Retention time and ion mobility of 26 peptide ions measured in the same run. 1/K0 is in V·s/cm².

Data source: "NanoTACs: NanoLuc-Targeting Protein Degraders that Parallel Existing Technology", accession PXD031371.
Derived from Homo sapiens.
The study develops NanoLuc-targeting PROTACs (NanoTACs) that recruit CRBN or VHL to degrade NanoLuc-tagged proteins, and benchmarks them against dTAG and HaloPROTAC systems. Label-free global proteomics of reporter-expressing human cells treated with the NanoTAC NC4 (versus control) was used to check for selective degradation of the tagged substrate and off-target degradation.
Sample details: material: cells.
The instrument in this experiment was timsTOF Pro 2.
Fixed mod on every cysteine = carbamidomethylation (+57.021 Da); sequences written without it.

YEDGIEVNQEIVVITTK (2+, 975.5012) RT 91.4 min; 1/K0 = 1.128
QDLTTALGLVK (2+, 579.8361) RT 84.6 min; 1/K0 = 0.894
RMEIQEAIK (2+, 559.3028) RT 43.4 min; 1/K0 = 0.874
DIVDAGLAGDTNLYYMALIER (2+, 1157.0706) RT 111.0 min; 1/K0 = 1.245
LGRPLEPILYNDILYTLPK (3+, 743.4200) RT 105.0 min; 1/K0 = 0.914
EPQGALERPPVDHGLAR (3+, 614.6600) RT 48.1 min; 1/K0 = 0.837
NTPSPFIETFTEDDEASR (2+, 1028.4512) RT 88.5 min; 1/K0 = 1.133
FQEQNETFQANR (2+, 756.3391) RT 44.9 min; 1/K0 = 0.966
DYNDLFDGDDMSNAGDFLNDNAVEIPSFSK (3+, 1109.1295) RT 111.5 min; 1/K0 = 1.062
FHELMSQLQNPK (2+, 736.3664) RT 56.1 min; 1/K0 = 1.016
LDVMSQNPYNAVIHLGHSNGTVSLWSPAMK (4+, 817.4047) RT 100.6 min; 1/K0 = 0.998
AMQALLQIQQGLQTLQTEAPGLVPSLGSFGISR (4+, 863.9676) RT 117.9 min; 1/K0 = 1.084
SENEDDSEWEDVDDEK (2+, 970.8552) RT 59.7 min; 1/K0 = 1.086
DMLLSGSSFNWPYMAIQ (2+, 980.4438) RT 115.9 min; 1/K0 = 1.141
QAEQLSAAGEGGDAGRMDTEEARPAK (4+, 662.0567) RT 45.9 min; 1/K0 = 0.903
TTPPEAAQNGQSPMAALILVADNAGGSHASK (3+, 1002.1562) RT 96.8 min; 1/K0 = 1.163
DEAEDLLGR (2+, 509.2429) RT 60.8 min; 1/K0 = 0.827
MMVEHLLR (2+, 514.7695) RT 56.8 min; 1/K0 = 0.860
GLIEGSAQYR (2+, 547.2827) RT 48.3 min; 1/K0 = 0.864
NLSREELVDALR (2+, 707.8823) RT 67.8 min; 1/K0 = 0.987
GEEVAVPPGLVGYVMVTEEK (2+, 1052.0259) RT 101.7 min; 1/K0 = 1.180
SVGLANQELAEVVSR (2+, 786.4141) RT 81.9 min; 1/K0 = 1.017
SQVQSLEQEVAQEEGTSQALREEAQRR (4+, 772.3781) RT 82.5 min; 1/K0 = 0.939
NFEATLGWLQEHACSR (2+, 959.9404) RT 91.5 min; 1/K0 = 1.188
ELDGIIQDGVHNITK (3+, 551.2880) RT 79.4 min; 1/K0 = 0.840
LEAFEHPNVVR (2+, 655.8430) RT 52.8 min; 1/K0 = 0.947